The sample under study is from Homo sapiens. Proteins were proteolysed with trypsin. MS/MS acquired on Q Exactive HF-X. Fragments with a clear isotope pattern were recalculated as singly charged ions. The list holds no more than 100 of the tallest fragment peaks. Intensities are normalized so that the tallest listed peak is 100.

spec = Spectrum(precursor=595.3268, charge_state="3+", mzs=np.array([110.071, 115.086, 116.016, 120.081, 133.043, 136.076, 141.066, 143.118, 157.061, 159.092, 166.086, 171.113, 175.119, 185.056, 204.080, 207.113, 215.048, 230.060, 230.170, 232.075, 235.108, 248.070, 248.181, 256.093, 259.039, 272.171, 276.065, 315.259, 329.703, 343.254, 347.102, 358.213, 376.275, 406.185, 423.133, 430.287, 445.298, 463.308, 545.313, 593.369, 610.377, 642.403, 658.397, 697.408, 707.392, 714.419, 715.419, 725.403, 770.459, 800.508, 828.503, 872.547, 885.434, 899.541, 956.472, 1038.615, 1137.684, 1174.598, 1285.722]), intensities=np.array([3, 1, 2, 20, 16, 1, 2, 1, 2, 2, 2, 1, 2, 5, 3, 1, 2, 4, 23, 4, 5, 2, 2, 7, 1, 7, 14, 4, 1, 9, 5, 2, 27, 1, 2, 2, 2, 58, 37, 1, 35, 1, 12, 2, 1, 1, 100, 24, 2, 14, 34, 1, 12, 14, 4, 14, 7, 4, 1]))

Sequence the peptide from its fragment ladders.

The precursor sits at m/z 595.3268 with charge 3+, so the neutral mass is 1782.959 Da.

Stepping through the y ions from the C-terminus, beginning from water plus a proton (19.018):
y1 376.275: +357.257 = K(+229.16)
y2 463.308: +87.033 = S
y3 610.377: +147.069 = F
y4 725.403: +115.026 = D
y5 885.434: +160.031 = C(+57.02)
y6 956.472: +71.038 = A
Spacing between the final y ion and MH+: 827.49 = residues left unassigned

For the b series, read from the N-terminus and start from a proton (1.007):
b1 343.254: +342.247 = L/I with the terminal +229.16
b2 430.287: +87.033 = S
b3 545.313: +115.026 = D
b4 658.397: +113.084 = L/I
b5 715.419: +57.022 = G
b6 828.503: +113.084 = L/I
b7 899.541: +71.038 = A
b9 1174.598: +275.057 = tentatively C(+57.02) + D, order unknown
Gap from the last b ion to MH+ - H2O: 591.36 = residues left unassigned

Peptide matched to the spectrum: (+229.16)-ISDLGLAC(+57.02)DFSK(+229.16), computed mass 1782.959 Da. The mass differences alone cannot distinguish L from I.

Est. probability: 0.99
Fragment matches:
376.28 → y1
463.31 → y2
610.38 → y3
725.40 → y4
885.43 → y5
956.47 → y6
343.25 → b1
430.29 → b2
545.31 → b3
658.40 → b4
715.42 → b5
828.50 → b6
899.54 → b7
1174.60 → b9
445.30 → y2-H2O
707.39 → y4-H2O
697.41 → b5-H2O
315.26 → a1
800.51 → a6
143.12 → int(LG-CO)
171.11 → int(LG)
204.08 → int(AC(+57.02)-CO)
207.11 → int(FS-CO)
232.08 → int(AC(+57.02))
235.11 → int(FS)
248.07 → int(C(+57.02)D-CO)
276.07 → int(C(+57.02)D)
347.10 → int(AC(+57.02)D)
423.13 → int(C(+57.02)DF)
120.08 → F immonium
133.04 → C(cam) immonium
230.17 → whole tag